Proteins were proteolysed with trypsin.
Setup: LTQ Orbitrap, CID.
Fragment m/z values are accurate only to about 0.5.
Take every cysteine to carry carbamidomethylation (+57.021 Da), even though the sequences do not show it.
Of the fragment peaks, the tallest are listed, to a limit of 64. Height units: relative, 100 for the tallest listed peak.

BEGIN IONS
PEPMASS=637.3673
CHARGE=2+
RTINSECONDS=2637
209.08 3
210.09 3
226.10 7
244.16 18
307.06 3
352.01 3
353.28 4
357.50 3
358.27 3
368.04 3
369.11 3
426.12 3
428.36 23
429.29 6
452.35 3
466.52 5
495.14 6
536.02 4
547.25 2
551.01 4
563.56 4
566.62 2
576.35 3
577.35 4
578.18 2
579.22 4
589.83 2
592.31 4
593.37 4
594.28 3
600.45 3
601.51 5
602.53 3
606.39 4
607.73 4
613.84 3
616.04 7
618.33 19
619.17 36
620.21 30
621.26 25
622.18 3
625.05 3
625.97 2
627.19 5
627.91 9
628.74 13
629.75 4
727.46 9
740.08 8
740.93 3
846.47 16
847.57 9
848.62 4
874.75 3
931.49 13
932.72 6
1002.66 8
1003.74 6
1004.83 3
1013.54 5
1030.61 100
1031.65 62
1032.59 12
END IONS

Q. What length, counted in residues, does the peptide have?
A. 12 residues.

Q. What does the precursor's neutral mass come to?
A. 1272.720 Da, the result of (m/z minus 1.00728) times 2.

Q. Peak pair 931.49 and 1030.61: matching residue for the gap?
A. The peaks are 99.12 apart, matching valine (V) with residue mass 99.07.

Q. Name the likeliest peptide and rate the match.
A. RGVDISVFGVPK (prob. 98%)

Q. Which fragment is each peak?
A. y2+ = 244.16 | b4+ = 428.36 | b4+ isotope = 429.29 | y5+ = 547.25 | b7+ = 727.46 | y8+ = 846.47 | y8+ isotope = 847.57 | b9+ = 931.49 | b10-NH3+ = 1013.54 | b10+ = 1030.61 | b10+ isotope = 1031.65

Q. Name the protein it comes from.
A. ATP-dependent 6-phosphofructokinase (pfk, O15648), residues 215 to 226.

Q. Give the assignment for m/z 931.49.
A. You are looking at b9+ at m/z 931.49, which corresponds to the first 9 residues (RGVDISVFG), charge 1+.

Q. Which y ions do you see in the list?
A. y2, y5 and y8.

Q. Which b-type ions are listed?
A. b4, b7, b9 and b10.